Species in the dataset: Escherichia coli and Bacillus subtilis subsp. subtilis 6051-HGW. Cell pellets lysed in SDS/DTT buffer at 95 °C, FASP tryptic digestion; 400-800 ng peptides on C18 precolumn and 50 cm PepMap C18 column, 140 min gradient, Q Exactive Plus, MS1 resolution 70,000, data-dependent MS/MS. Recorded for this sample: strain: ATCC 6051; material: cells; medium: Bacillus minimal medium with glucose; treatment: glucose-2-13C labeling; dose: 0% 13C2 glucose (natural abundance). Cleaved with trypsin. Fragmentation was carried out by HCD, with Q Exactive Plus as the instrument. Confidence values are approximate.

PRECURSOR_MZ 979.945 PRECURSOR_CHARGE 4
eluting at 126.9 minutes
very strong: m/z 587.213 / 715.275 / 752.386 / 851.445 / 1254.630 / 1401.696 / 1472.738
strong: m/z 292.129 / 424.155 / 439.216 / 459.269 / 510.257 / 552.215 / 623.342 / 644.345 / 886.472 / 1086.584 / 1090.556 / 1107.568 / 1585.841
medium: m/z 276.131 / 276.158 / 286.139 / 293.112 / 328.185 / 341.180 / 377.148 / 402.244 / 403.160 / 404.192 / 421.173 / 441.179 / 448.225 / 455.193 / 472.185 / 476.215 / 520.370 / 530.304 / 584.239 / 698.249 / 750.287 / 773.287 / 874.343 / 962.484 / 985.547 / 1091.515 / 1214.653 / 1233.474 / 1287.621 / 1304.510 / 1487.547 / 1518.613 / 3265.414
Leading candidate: MEYQYPMNEDWTTEEAVDVIAFFQQVELAYEK
Confidence in the match: 0.90
Not ruled out: nothing close
Chemical formula: C178H254N38O58S2
Explained intensity: 75%
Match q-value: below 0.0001
From protein: UPF0223 protein YktA (yktA, Q45497)
Location: 1-32
Organism: Bacillus subtilis
Fragment assignments:
m/z 276.158: y2 +EK
m/z 439.216: y3 +Y
m/z 510.257: y4 +A
m/z 623.342: y5 +L
m/z 752.386: y6 +E
m/z 851.445: y7 +V
m/z 1107.568: y9 +QQ
m/z 1254.630: y10 +F
m/z 1401.696: y11 +F
m/z 1472.738: y12 +A
m/z 1585.841: y13 +I
m/z 424.155: b3 +MEY
m/z 552.215: b4 +Q
m/z 715.275: b5 +Y
m/z 1487.547: b11
m/z 962.484: y8-NH3
m/z 1090.556: y9-NH3
m/z 698.249: b5-NH3
m/z 286.139: int AVD
m/z 292.129: int YQ
m/z 293.112: int EY
m/z 328.185: int DVI
m/z 403.160: int DWT
m/z 404.192: int FQQ
m/z 421.173: int EYQ
m/z 455.193: int YQY
m/z 472.185: int PMNE
m/z 584.239: int EYQY
m/z 587.213: int PMNED
m/z 773.287: int PMNEDW